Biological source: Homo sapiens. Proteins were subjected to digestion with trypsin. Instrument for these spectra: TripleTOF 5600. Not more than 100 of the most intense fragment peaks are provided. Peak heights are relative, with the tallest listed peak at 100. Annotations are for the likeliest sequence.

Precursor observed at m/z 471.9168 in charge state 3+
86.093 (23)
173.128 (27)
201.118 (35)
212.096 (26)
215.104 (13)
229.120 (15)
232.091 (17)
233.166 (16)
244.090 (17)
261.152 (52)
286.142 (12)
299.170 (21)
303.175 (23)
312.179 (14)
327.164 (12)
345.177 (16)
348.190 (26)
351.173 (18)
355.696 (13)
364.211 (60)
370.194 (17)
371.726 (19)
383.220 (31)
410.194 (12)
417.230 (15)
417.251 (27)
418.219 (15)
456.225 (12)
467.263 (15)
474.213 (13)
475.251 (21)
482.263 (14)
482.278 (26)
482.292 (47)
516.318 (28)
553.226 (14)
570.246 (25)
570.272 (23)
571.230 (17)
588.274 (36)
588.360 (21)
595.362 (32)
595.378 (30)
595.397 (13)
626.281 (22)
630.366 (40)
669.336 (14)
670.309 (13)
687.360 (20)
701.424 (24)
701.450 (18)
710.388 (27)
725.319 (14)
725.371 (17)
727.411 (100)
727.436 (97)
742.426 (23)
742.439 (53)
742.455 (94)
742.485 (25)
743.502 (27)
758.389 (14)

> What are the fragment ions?
261.152 [y2] | 417.251 [y4] | 516.318 [y5] | 630.366 [y6] | 727.411 [y7] | 364.211 [y7++] | 232.091 [b3] | 345.177 [b4] | 474.213 [b5] | 710.388 [y7-NH3] | 355.696 [y7-NH3++] | 327.164 [b4-H2O] | 570.246 [b6-H2O] | 571.230 [b6-NH3] | 670.309 [b7-NH3] | 467.263 [int. PNVGV] | 86.093 [L/I immonium]

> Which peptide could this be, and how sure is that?
* SGSLENVPNVGVNK - 99%

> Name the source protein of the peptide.
Biliverdin reductase A (BLVRA, P53004), residues 235 to 248.

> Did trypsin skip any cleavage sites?
Missed cleavages: none.

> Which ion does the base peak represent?
The peak at m/z 727.411 belongs to y7, i.e. the last 7 residues (PNVGVNK), charge 1+.